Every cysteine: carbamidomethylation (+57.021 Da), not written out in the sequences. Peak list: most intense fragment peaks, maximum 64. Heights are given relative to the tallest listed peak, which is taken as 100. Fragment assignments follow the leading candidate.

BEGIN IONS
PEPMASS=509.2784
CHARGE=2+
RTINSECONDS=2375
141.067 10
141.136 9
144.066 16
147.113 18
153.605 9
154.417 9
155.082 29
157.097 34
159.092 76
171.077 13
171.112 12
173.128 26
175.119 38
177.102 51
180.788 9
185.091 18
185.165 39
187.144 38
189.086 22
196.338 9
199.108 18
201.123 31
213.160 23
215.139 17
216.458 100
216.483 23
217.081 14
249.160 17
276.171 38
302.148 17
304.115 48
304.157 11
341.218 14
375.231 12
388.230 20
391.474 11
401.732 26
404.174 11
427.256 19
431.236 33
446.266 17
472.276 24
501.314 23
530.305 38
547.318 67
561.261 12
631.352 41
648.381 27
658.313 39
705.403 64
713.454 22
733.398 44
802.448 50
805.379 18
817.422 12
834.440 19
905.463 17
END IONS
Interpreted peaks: {"y1+": 175.119, "y4+": 431.236, "y5+": 530.305, "y6+": 631.352, "y7+": 817.422, "b2+": 201.123, "a2+": 173.128, "immonium W": 159.092}
Putative peptide: LSWTVAQGR - near certain, 98%
Chemical formula: C45H72N14O13 | Precursor error: +1.9 ppm | Matched intensity: 19% | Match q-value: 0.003
Likely interfering peptide: DTPGFIVNR [z=2] - b2+ 217.081, y3+ 388.230, y4+ 501.314, y5+ 648.381, y6+ 705.403

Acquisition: Species sampled: Bos taurus. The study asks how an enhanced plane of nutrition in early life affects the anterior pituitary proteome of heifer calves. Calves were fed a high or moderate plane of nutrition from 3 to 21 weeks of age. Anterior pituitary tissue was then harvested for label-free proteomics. Experimental condition: material: anterior pituitary; time: 21 weeks of age. The proteins underwent trypsin digestion. Which instrument and fragmentation? Q Exactive HF and HCD.